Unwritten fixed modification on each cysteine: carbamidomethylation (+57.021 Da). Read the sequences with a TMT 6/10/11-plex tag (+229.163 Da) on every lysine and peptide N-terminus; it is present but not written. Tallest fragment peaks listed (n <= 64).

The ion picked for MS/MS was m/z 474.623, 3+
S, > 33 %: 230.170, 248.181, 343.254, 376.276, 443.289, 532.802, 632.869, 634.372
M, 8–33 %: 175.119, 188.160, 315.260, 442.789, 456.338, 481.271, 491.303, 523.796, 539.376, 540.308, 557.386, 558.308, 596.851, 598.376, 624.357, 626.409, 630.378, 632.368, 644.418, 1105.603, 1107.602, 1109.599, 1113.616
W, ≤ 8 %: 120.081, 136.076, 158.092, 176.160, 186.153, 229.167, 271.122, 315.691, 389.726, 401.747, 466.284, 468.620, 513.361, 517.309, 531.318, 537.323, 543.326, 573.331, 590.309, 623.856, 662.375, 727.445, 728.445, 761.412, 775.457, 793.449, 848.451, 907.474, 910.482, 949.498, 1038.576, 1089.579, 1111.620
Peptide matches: {"LITSMRDK": "confident"}
PTMs: only the fixed ones
Species: Homo sapiens
Residues whose order the peaks leave open: none
Peak labels: cleaved tag 230.170, a1 315.260, y3-NH3²⁺ 315.691, b1 343.254, y1 376.276, y4²⁺ 389.726, b2 456.338, b6²⁺ 466.284, prec-H2O³⁺ 468.620, y2 491.303, b7²⁺ 523.796, b3-H2O 539.376, y7²⁺ 540.308, b3 557.386, b4-H2O 626.409, y3-NH3 630.378, b4 644.418, y4-NH3 761.412, b5 775.457, y5-NH3 848.451, y6-NH3 949.498

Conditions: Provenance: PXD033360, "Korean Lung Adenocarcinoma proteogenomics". This sample is of Homo sapiens origin. Recorded for this sample: material: lung tissue; clinical group: never-smoker lung adenocarcinoma without EGFR or ALK alteration; extract: tryptic peptides, high-pH reversed-phase fraction, global proteome; fraction: 22. The digest was prepared with trypsin. Measured on Q Exactive (HCD).